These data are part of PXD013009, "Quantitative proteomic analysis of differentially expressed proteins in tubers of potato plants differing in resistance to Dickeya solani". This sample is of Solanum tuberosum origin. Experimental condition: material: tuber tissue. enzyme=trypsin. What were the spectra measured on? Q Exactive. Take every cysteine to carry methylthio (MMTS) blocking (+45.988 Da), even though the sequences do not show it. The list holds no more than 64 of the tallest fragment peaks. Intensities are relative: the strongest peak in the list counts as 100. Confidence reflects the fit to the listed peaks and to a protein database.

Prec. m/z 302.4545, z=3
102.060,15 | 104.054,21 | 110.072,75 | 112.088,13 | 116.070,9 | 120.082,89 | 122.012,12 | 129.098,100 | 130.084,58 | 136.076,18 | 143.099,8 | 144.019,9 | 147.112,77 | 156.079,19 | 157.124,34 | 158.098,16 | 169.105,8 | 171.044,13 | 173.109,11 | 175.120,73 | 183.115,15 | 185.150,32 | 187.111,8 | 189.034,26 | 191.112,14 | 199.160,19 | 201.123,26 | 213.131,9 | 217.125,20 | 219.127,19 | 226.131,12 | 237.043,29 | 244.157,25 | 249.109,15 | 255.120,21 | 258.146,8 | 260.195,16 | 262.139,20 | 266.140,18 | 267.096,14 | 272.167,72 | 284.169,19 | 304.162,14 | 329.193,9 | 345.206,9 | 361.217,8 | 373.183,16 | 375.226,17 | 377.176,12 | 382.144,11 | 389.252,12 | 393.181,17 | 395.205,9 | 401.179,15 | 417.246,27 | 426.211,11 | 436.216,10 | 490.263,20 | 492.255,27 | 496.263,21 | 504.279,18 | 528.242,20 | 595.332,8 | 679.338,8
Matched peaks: 147.112 -> y1 +K; 284.169 -> y2 +H; 528.242 -> y4 +DE; 130.084 -> y1-NH3; 395.205 -> y3-H2O; 201.123 -> a2; 110.072 -> immonium H
Best hit: IDCDEHK, probability 90%
Modified residues: only the fixed ones; Matched intensity: 19%; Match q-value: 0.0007; Precursor neutral mass: 904.342 Da